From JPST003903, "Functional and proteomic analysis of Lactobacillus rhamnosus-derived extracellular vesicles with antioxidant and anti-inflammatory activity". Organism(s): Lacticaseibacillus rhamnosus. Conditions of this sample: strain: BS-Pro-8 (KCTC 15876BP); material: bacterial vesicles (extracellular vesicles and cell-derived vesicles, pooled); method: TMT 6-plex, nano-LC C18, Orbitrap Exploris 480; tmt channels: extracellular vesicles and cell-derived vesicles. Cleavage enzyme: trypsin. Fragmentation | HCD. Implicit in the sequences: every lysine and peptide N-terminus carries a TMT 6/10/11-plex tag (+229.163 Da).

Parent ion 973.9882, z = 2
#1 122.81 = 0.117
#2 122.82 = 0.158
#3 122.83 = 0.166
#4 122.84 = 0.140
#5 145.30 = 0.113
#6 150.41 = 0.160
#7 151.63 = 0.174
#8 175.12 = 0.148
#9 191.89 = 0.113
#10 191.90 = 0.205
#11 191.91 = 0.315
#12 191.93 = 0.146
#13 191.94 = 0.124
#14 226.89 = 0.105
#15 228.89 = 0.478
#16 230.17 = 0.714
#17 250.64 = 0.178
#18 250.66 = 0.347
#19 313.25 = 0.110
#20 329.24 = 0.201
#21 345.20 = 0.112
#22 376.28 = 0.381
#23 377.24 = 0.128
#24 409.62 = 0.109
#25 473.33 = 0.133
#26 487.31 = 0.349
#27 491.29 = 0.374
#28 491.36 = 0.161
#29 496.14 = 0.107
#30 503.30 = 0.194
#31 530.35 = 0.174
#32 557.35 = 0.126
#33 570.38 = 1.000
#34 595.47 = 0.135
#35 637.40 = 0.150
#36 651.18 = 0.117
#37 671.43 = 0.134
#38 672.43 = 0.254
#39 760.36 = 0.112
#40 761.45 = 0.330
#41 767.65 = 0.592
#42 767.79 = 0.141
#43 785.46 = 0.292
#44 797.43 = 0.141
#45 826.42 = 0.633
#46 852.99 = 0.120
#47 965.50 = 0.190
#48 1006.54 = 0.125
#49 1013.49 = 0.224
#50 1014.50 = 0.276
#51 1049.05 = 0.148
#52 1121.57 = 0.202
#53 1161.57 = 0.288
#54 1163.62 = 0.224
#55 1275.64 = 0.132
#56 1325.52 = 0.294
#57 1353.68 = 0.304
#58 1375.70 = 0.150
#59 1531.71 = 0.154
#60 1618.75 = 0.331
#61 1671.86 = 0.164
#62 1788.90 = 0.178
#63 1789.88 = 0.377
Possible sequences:
1. VSSVEQFDGFGNLYR - 90%
Modified residues: only the fixed ones; Precursor error: -6.1 ppm; Share of listed intensity explained: 21%; Cleavages seen: 6 of 14; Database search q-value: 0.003; Residues the ladder does not order: V4-F7, G9-Y14
Fragment matches:
175.12 → y1
230.17 → whole tag
329.24 → b1
503.30 → b3
826.42 → y7
1006.54 → b7
1121.57 → b8
1161.57 → b9-NH3
1531.71 → y13
1618.75 → y14